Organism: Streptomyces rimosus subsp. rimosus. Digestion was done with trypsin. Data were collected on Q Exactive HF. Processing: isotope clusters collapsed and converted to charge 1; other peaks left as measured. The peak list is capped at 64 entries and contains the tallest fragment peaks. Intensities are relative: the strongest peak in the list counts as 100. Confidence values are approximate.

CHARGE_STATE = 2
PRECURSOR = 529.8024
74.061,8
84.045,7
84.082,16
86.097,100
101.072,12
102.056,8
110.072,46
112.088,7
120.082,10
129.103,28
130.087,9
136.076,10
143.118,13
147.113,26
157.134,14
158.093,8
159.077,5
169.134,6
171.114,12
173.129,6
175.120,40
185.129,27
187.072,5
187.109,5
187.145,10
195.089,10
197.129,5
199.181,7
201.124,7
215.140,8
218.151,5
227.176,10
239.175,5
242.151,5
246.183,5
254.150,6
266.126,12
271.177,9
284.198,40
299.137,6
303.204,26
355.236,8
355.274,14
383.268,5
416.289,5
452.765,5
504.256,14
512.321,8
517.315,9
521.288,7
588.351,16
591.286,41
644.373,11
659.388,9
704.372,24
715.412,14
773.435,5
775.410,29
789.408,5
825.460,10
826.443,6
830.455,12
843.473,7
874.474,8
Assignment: LAVAISGGSGAR (0.99)
PTMs: none
Chemical formula: C44H79N15O15
Calculated monoisotopic mass: 1057.5880 Da
Error: +2.1 ppm
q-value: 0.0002
Protein match: Glycerol-1-phosphate dehydrogenase (NAD(P)+) (egsA, A0ABY3YUK8)
Measured neutral mass: 1057.590 Da
Stretches of unproven order: L1-A2, G7-A11
Assignments: 175.12 is y1 | 504.26 is y6 | 591.29 is y7 | 704.37 is y8 | 775.41 is y9 | 874.47 is y10 | 185.13 is b2 | 284.20 is b3 | 355.24 is b4 | 158.09 is y1-NH3 | 157.13 is a2 | 521.29 is p-NH3++ | 143.12 is int(AV-CO) | 171.11 is int(AV) | 173.13 is int(IS-CO) | 201.12 is int(IS) | 242.15 is int(AVA) | 86.10 is imm(L/I) | 112.09 is imm(R-NH3)